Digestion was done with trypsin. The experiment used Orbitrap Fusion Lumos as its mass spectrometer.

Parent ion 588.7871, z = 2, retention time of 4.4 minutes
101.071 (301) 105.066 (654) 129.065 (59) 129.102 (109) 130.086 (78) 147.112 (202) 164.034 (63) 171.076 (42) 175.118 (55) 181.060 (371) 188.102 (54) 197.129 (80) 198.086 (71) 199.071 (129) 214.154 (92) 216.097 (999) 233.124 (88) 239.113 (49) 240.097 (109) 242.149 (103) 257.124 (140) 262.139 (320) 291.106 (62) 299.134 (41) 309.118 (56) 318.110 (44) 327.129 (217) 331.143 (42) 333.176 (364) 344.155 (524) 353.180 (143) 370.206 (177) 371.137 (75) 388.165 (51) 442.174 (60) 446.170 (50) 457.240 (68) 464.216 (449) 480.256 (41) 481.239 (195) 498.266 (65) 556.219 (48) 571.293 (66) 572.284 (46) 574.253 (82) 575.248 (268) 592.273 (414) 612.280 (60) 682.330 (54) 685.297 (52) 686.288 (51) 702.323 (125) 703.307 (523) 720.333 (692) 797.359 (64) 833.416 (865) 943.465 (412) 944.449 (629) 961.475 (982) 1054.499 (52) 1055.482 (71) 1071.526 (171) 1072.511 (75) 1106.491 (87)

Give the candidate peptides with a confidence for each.
SQQIQQMADK, firm, 99%

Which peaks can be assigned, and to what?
{"147.112": "y1", "262.139": "y2", "333.176": "y3", "464.216": "y4", "592.273": "y5", "720.333": "y6", "833.416": "y7", "961.475": "y8", "481.239": "y8 2+", "216.097": "b2", "344.155": "b3", "457.240": "b4", "129.102": "y1-H2O", "130.086": "y1-NH3", "575.248": "y5-NH3", "702.323": "y6-H2O", "703.307": "y6-NH3", "943.465": "y8-H2O", "944.449": "y8-NH3", "1071.526": "y9-H2O", "1072.511": "y9-NH3", "198.086": "b2-H2O", "199.071": "b2-NH3", "327.129": "b3-NH3", "188.102": "a2", "214.154": "int(QI-CO)", "242.149": "int(QI)", "257.124": "int(QQ)", "318.110": "int(MAD)", "331.143": "int(QMA)", "370.206": "int(QQI)", "388.165": "int(QQM)", "446.170": "int(QMAD)", "498.266": "int(QQIQ)", "101.071": "imm. Q"}

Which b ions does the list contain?
b2, b3 and b4.

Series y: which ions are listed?
y1, y2, y3, y4, y5, y6, y7 and y8.